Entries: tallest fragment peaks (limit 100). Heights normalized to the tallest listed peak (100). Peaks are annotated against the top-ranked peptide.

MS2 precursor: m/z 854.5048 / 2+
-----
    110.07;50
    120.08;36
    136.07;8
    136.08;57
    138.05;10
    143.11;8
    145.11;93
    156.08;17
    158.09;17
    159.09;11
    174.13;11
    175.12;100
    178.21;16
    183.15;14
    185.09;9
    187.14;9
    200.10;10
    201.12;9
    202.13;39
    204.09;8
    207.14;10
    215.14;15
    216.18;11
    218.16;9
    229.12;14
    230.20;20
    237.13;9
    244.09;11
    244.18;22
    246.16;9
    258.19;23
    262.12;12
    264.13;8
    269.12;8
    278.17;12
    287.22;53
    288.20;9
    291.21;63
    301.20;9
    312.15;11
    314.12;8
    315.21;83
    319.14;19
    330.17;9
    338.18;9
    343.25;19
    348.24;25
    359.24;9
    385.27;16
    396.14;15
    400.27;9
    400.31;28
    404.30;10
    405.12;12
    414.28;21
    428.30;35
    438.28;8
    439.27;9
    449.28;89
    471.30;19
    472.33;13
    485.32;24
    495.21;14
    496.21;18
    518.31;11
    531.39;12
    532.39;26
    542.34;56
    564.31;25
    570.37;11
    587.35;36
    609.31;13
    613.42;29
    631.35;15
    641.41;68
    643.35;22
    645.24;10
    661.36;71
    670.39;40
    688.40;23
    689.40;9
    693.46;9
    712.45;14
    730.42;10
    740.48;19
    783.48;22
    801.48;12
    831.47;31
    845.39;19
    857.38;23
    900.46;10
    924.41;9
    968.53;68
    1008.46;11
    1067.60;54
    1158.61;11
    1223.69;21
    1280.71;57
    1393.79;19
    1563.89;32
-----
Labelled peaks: y1 +R (175.12) | y2 +L (288.20) | y5 +QNT (631.35) | y6 +V (730.42) | y7 +T (831.47) | y8 +H (968.53) | y9 +V (1067.60) | y11 +GV (1223.69) | y12 +G (1280.71) | y13 +L (1393.79) | b1 +[+144.1021]-G (202.13) | b2 +L (315.21) | b3 +L (428.30) | b4 +G (485.32) | b5 +G (542.34) | b6 +V (641.41) | b7 +V (740.48) | b8(2+) +H (439.27) | y1-17 (158.09) | y13-18(2+) (688.40) | a1 (174.13) | a2 (287.22) | a3 (400.31) | a6 (613.42) | internal-VHT (338.18) | imm. H (110.07) | cleaved tag (145.11)
Top hit: [+144.1021]-GLLGGVVHTVQNTLR, near certain, 99%
PTMs: an iTRAQ 4-plex tag on the N-terminus
Elemental formula: C72[13C]3H130N23[15N]O21
Calculated mass: 1706.9913 Da
Error: +2.2 ppm
Matched intensity: 44%
Bond coverage: 12 of 14
Organism: Mus musculus
Measured neutral mass: 1706.995 Da

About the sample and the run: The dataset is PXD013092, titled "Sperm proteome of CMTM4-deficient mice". The biological source of the sample is Mus musculus. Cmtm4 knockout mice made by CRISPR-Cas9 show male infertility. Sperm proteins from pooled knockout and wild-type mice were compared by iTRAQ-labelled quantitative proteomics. The sample: material: sperm; itraq mix: Cmtm4 knockout and wild type. The digesting enzyme was trypsin. The peptides were measured on Q Exactive.